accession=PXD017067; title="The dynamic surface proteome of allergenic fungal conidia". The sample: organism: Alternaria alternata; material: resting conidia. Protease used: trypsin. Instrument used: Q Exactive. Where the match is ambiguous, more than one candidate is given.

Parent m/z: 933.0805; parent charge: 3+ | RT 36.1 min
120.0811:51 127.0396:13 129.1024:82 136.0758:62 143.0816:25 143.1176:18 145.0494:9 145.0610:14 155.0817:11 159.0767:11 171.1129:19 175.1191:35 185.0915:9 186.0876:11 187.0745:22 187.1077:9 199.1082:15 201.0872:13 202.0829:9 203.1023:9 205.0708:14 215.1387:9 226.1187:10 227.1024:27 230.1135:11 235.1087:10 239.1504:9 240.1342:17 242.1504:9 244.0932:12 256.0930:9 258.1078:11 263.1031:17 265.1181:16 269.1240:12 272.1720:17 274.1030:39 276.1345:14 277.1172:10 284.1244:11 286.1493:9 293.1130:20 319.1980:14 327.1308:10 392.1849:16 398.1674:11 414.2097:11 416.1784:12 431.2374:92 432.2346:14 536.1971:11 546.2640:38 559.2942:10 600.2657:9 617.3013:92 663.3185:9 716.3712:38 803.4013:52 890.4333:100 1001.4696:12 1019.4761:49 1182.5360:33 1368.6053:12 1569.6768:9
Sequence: AASGEFDFQKFNSGEYESSVADQQR (99%)
Modified residues: none; Chemical formula: C120H173N33O45; Explained intensity: 70%; Bonds covered: 14 of 24; Neutral mass: 2796.220 Da; Order not shown by the fragments: G4-E5, F6-F11, N12-S13, G14-E15
Annotation:
120.0811 51 immonium F
127.0396 13 unknown
129.1024 82 unknown
136.0758 62 immonium Y
143.0816 25 b2
143.1176 18 int. VA-CO
145.0494 9 unknown
145.0610 14 int. SG
155.0817 11 unknown
159.0767 11 int. AS
171.1129 19 int. VA
175.1191 35 y1
185.0915 9 unknown
186.0876 11 unknown
187.0745 22 unknown
187.1077 9 int. SV
199.1082 15 unknown
201.0872 13 unknown
202.0829 9 int. NS
203.1023 9 unknown
205.0708 14 unknown
215.1387 9 unknown
226.1187 10 unknown
227.1024 27 unknown
230.1135 11 b3
235.1087 10 int. FD-CO
239.1504 9 unknown
240.1342 17 unknown
242.1504 9 unknown
244.0932 12 int. DQ
256.0930 9 int. SGE-H2O
258.1078 11 unknown
263.1031 17 int. FD
265.1181 16 int. EY-CO
269.1240 12 b4-H2O
272.1720 17 unknown
274.1030 39 int. SGE
276.1345 14 int. FQ
277.1172 10 int. EF
284.1244 11 unknown
286.1493 9 y2-NH3
293.1130 20 int. EY
319.1980 14 unknown
327.1308 10 unknown
392.1849 16 unknown
398.1674 11 b5-H2O
414.2097 11 y3-NH3
416.1784 12 b5
431.2374 92 y3
432.2346 14 unknown
536.1971 11 unknown
546.2640 38 y4
559.2942 10 unknown
600.2657 9 unknown
617.3013 92 y5
663.3185 9 unknown
716.3712 38 y6
803.4013 52 y7
890.4333 100 y8
1001.4696 12 y9-H2O
1019.4761 49 y9
1182.5360 33 y10
1368.6053 12 y12
1569.6768 9 y14